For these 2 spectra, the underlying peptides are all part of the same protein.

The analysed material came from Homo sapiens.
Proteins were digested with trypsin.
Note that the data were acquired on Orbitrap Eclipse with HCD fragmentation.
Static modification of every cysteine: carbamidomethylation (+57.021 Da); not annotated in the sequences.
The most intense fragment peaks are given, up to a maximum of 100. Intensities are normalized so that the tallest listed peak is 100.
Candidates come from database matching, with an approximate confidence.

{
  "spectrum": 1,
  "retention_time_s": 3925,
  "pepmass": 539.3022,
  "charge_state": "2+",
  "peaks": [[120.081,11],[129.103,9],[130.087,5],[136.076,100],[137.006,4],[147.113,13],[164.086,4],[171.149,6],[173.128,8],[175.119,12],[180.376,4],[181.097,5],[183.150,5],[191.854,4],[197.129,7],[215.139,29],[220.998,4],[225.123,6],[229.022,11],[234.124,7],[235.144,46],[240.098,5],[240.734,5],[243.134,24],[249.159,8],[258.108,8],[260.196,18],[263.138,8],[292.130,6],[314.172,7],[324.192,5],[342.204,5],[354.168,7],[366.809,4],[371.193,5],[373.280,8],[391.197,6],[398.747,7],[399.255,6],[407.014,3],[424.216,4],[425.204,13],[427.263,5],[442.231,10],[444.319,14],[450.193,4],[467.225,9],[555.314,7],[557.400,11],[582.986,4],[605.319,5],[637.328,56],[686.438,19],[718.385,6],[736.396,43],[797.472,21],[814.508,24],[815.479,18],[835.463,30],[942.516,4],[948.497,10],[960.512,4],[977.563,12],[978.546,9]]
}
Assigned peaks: immonium Y (136.076) | y1 (175.119) | a2 (215.139) | b2-H2O (225.123) | b2 (243.134) | b3-H2O (324.192) | b3 (342.204) | y3-NH3 (450.193) | y3 (467.225) | y5 (637.328) | y6-H2O (718.385) | y6 (736.396) | y7 (835.463)
Candidate sequences: {"ELVVGIYER": "high, 98%"}
Probably mixed in: VYQEIAILK [z=2] - y1 (147.113) | y2 (260.196) | b2 (263.138) | y3 (373.280) | b3 (391.197) | y4 (444.319) | y5 (557.400) | y7 (814.508) | y8 (977.563)

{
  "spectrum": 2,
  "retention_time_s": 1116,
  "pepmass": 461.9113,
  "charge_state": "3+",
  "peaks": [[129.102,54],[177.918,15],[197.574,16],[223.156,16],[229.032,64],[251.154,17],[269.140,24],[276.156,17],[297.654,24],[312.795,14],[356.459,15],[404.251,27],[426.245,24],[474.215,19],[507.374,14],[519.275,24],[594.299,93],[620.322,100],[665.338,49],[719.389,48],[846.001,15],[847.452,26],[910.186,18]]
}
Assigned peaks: y1-H2O (129.102) | a2 (223.156) | b2 (251.154) | b5^2 (269.140) | y2 (276.156) | b6^2 (297.654) | y3 (404.251) | y4 (519.275) | b6 (594.299) | y5 (620.322) | b7 (665.338) | y6 (719.389) | y8 (847.452)
Candidate sequences: {"HLGTQGAVTDKEK": "high, 99%"}

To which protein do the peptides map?
IQ motif and SEC7 domain-containing protein 3 (IQSEC3, Q9UPP2).

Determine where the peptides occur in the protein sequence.
HLGTQGAVTDKEK (141-153), ELVVGIYER (825-833).

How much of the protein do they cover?
Residue count: 22 covered of 1182 total (2%).